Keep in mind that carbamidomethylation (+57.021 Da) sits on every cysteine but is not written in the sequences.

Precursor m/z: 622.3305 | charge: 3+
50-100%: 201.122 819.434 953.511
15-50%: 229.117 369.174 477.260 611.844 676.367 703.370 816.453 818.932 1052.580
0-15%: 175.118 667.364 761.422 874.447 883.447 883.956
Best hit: VEDGIEGLVHISELAQR
Confidence: confident
Alternatives: none found
Modified residues: none | Elemental formula: C80H133N23O28 | Calculated mass: 1863.9690 Da | Matched intensity: 96% | Backbone bonds with an ion: 10 of 16 | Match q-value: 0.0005
Labelled peaks: 175.12 [y1]; 201.12 [a2]; 229.12 [b2]; 477.26 [y8²⁺]; 611.84 [y11²⁺]; 667.36 [y12-H2O²⁺]; 676.37 [y12²⁺]; 703.37 [y6]; 761.42 [y14²⁺]; 816.45 [y7]; 818.93 [y15²⁺]; 819.43 [y15²⁺ iso1]; 874.45 [y16-H2O²⁺]; 883.45 [y16²⁺]; 883.96 [y16²⁺ iso1]; 953.51 [y8]; 1052.58 [y9]

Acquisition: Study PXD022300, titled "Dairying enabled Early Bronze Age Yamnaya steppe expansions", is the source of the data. Sample conditions: organism: Homo sapiens; material: dental calculus (ancient). Digestion enzyme: trypsin. The peptides were measured on Q Exactive HF.